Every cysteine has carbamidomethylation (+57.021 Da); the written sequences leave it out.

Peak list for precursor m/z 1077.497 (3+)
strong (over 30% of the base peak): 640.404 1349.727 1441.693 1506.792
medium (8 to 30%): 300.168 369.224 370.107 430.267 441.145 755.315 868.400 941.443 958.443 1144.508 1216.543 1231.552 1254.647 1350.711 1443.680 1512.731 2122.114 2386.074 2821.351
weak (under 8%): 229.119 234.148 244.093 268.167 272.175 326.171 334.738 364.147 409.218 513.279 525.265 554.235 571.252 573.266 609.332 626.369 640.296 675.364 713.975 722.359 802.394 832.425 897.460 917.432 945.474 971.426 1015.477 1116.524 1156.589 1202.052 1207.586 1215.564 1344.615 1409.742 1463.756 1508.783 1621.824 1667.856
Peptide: IEEETENLADAFLDGAAPLDTFIDDYQSK (90%)
Calculated mass: 3229.4827 Da; Bond coverage: 13 of 28; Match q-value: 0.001; From protein: VPS37B subunit of ESCRT-I (vps37ba, A3KGZ5); Protein positions: 115-143; Species: Danio rerio; Observed mass: 3229.469 Da
Ion assignments: 234.15 y(2); 244.09 int DGA; 326.17 int PLD; 525.27 y(4); 640.30 y(5); 755.32 y(6); 868.40 y(7); 958.44 b(8); 1015.48 y(8); 1116.52 y(9); 1144.51 b(10); 1231.55 y(10); 1344.62 y(11); 1441.69 y(12); 1512.73 y(13)

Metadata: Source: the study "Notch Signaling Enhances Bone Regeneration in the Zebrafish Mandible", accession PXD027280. organism=Danio rerio. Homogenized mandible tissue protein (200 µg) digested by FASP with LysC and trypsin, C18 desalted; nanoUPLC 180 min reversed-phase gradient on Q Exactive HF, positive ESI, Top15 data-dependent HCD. The sample: material: regenerating mandible tissue. Enzyme: trypsin. Measured on Q Exactive HF. Fragment peaks have been charge-reduced to 1+ wherever their charge could be determined.